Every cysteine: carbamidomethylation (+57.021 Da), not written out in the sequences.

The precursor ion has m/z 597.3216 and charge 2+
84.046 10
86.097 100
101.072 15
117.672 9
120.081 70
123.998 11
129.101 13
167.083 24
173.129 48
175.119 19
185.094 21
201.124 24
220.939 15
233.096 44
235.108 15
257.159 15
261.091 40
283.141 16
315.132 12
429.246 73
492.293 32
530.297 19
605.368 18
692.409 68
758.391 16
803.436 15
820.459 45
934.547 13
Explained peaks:
175.119,y1
492.293,y4
605.368,y5
692.409,y6
820.459,y7
261.091,b2
257.159,y2-NH3
803.436,y7-NH3
233.096,a2
173.129,int(SI-CO)
201.124,int(SI)
86.097,immonium L/I
101.072,immonium Q
120.081,immonium F
What it could be:
* EMIQSIFAVR, 99%
Modified residues: none
Chemical formula: C53H88N14O15S
Calculated mass: 1192.6274 Da
Precursor mass error: +1.0 ppm
Protein match: Glucose-6-phosphate 1-dehydrogenase (zwf, O54537)
Protein's organism: Streptococcus pneumoniae
Residues the ladder does not order: E1-M2, F7-V9

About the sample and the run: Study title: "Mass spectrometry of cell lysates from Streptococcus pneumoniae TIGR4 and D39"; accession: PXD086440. The study's record names Streptococcus pneumoniae TIGR4 and Streptococcus pneumoniae D39. Proteolysis: trypsin. The mass spectrometer was Q Exactive HF.